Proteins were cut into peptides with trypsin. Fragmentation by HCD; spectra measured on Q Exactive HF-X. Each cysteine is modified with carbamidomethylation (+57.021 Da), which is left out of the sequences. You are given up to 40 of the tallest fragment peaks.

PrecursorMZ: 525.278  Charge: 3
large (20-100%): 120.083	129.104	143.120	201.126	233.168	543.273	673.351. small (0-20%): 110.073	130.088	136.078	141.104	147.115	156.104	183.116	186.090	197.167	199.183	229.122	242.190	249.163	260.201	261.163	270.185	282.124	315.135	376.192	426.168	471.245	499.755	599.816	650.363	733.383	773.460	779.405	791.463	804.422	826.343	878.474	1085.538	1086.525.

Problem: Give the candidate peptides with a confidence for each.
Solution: DIFISGHASQEELK
Match confidence: 90%

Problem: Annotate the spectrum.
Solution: y1 at 147.115, y2 at 260.201, y6 at 733.383, y7 at 804.422, y8^2 at 471.245, y9^2 at 499.755, y10 at 1085.538, y10^2 at 543.273, y11^2 at 599.816, y12^2 at 673.351, b2 at 229.122, b3 at 376.192, y1-H2O at 129.104, y1-NH3 at 130.088, y2-H2O at 242.190, a2 at 201.126, internal IF-CO at 233.168, internal IF at 261.163, internal SGH at 282.124, Imm-H at 110.073, Imm-F at 120.083

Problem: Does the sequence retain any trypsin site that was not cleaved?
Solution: None were missed.

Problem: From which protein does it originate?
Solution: Ribonuclease J (rnjB, A0A1D2KR52, Brochothrix thermosphacta), residues 364 to 377.